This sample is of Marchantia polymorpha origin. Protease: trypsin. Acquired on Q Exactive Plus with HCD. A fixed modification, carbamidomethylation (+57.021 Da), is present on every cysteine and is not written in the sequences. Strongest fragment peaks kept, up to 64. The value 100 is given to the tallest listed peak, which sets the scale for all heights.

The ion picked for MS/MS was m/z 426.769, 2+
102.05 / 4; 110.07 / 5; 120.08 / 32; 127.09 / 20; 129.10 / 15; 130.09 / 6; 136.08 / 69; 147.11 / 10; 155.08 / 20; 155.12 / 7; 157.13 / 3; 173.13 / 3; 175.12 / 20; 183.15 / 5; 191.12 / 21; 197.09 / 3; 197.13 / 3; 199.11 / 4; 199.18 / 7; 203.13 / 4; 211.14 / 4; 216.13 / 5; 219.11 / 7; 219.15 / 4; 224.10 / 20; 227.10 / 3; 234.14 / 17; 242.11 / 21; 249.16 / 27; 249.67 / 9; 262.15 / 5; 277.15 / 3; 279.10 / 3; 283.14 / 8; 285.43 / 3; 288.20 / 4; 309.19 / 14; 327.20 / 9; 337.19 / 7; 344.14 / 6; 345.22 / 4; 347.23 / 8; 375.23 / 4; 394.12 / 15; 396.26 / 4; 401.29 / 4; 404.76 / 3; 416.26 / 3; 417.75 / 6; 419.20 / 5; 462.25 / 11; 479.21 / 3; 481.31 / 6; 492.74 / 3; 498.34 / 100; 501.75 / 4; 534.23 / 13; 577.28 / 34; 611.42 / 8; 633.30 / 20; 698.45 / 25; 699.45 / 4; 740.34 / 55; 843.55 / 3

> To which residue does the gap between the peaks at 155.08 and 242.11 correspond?
Here the gap is 87.03, a match for serine (S) with its residue mass of 87.03.

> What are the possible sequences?
GPSIPILR - 99%

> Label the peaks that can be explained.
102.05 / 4 unassigned; 110.07 / 5 unassigned; 120.08 / 32 unassigned; 127.09 / 20 a_2; 129.10 / 15 unassigned; 130.09 / 6 unassigned; 136.08 / 69 unassigned; 147.11 / 10 unassigned; 155.08 / 20 b_2; 155.12 / 7 unassigned; 157.13 / 3 unassigned; 173.13 / 3 unassigned; 175.12 / 20 y_1; 183.15 / 5 unassigned; 191.12 / 21 unassigned; 197.09 / 3 unassigned; 197.13 / 3 unassigned; 199.11 / 4 unassigned; 199.18 / 7 unassigned; 203.13 / 4 unassigned; 211.14 / 4 unassigned; 216.13 / 5 unassigned; 219.11 / 7 unassigned; 219.15 / 4 unassigned; 224.10 / 20 b_3-H2O; 227.10 / 3 unassigned; 234.14 / 17 unassigned; 242.11 / 21 b_3; 249.16 / 27 unassigned; 249.67 / 9 y_4²⁺; 262.15 / 5 unassigned; 277.15 / 3 unassigned; 279.10 / 3 unassigned; 283.14 / 8 unassigned; 285.43 / 3 unassigned; 288.20 / 4 y_2; 309.19 / 14 unassigned; 327.20 / 9 unassigned; 337.19 / 7 b_4-H2O; 344.14 / 6 unassigned; 345.22 / 4 unassigned; 347.23 / 8 unassigned; 375.23 / 4 unassigned; 394.12 / 15 unassigned; 396.26 / 4 unassigned; 401.29 / 4 y_3; 404.76 / 3 unassigned; 416.26 / 3 unassigned; 417.75 / 6 unassigned; 419.20 / 5 unassigned; 462.25 / 11 unassigned; 479.21 / 3 unassigned; 481.31 / 6 y_4-NH3; 492.74 / 3 unassigned; 498.34 / 100 y_4; 501.75 / 4 unassigned; 534.23 / 13 unassigned; 577.28 / 34 unassigned; 611.42 / 8 y_5; 633.30 / 20 unassigned; 698.45 / 25 y_6; 699.45 / 4 unassigned; 740.34 / 55 unassigned; 843.55 / 3 unassigned

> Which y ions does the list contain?
y1, y2, y3, y4, y5 and y6.

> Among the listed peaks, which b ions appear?
b2 and b3.

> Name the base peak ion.
The signal at m/z 498.34 is annotated y_4: the last 4 residues (PILR), charge 1+.